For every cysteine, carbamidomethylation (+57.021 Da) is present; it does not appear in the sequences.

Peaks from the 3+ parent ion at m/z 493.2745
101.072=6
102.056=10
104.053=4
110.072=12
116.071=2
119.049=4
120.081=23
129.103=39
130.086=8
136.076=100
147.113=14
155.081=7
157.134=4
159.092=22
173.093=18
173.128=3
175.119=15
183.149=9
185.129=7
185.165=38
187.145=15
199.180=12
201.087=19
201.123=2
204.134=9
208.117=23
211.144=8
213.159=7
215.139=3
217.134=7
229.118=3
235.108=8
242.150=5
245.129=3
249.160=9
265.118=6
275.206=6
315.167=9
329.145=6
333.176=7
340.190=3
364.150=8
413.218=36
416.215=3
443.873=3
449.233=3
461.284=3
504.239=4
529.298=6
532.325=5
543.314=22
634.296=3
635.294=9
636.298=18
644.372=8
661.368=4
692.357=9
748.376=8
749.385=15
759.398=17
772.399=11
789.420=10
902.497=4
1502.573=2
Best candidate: VIAEYIQEAWKK
Reliability: 0.99
Other possibilities: none close
Modified residues: none
Molecular formula: C70H108N16O19
Mass error: +2.7 ppm
Matched intensity: 41%
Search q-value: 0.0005
Order not fixed by the main ion series: V1-I2, A3-Y5
Interpreted peaks:
m/z 147.113: y1 +K
m/z 275.206: y2 +K
m/z 461.284: y3 +W
m/z 532.325: y4 +A
m/z 661.368: y5 +E
m/z 789.420: y6 +Q
m/z 902.497: y7 +I
m/z 213.159: b2 +VI
m/z 129.103: y1-H2O
m/z 130.086: y1-NH3
m/z 772.399: y6-NH3
m/z 185.165: a2
m/z 329.145: QEA internal
m/z 364.150: AEY internal
m/z 101.072: immonium Q
m/z 102.056: immonium E
m/z 136.076: immonium Y
m/z 159.092: immonium W

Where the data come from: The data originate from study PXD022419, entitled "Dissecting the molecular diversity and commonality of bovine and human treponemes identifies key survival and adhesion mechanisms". Sample details: material: cell pellet. Digestion: trypsin. The mass spectrometer was Q Exactive.